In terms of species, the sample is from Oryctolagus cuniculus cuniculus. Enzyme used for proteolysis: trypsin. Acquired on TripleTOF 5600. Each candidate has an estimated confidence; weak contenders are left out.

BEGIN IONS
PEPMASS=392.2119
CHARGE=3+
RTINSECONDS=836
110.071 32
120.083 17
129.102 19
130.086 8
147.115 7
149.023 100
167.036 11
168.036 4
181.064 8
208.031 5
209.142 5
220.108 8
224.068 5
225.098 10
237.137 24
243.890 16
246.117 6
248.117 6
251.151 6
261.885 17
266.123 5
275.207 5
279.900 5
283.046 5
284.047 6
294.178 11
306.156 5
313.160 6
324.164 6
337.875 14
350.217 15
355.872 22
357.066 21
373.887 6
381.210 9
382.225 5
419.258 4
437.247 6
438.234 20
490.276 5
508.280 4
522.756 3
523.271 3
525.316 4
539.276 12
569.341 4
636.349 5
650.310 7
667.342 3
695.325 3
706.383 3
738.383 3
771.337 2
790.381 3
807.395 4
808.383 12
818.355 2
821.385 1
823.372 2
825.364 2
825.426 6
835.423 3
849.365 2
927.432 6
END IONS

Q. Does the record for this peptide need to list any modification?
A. No modifications to list.

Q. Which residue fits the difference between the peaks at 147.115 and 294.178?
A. With a residue mass of 147.068, phenylalanine (F) matches the gap of 147.063.

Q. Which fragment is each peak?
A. Imm-H = 110.071, y4 = 438.234, y1-H2O = 129.102, Imm-F = 120.083, b3 = 350.217, y8-NH3 = 808.383, y5 = 539.276, y2 = 294.178, y3 = 381.210, y1-NH3 = 130.086, y1 = 147.115, y6-NH3 = 650.310, internal-VHS = 324.164, b4 = 437.247, y8 = 825.426, b5-H2O = 490.276, internal-VHS-H2O = 306.156, b6 = 636.349, b5 = 508.280, y8-H2O = 807.395, y10-NH3²⁺ = 522.756, y6 = 667.342, y7 = 738.383

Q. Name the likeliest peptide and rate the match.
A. IVHSAQTGSFK, probability 99%

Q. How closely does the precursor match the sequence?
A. Theoretical m/z 392.2120; mass error -0.3 ppm.